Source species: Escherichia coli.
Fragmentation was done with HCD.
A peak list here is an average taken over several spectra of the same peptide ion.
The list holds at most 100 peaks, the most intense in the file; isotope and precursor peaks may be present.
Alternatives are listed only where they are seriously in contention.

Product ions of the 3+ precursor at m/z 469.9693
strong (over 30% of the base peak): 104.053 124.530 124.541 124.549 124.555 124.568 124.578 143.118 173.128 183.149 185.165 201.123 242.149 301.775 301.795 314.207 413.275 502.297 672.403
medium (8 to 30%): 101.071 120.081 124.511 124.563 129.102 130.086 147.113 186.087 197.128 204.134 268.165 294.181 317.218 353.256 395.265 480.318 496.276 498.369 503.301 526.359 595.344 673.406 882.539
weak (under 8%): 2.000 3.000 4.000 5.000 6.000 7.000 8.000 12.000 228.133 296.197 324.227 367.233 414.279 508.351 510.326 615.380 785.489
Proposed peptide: TVIVLPIGIGQLGK - high
Modifications: none
Formula: C66H118N16O17
Share of listed intensity explained: 43%
Backbone bonds with an ion: 11 of 13
Source protein: Probable L,D-transpeptidase YbiS (ybiS, P0AAX8)
Residues: 119-132
Residues the ladder does not order: T1-V2, G10-Q11
Matched peaks:
101.071,immonium Q
129.102,y1-H2O
130.086,y1-NH3
147.113,y1
173.128,a2
201.123,b2
204.134,y2
228.133,int GIG
268.165,int PIG
296.197,b3-H2O
314.207,b3
317.218,y3
324.227,int LPI
395.265,b4-H2O
413.275,b4
414.279,b4 13C
498.369,a5
502.297,y5
503.301,y5 13C
508.351,b5-H2O
526.359,b5
615.380,y6
672.403,y7
673.406,y7 13C
785.489,y8
882.539,y9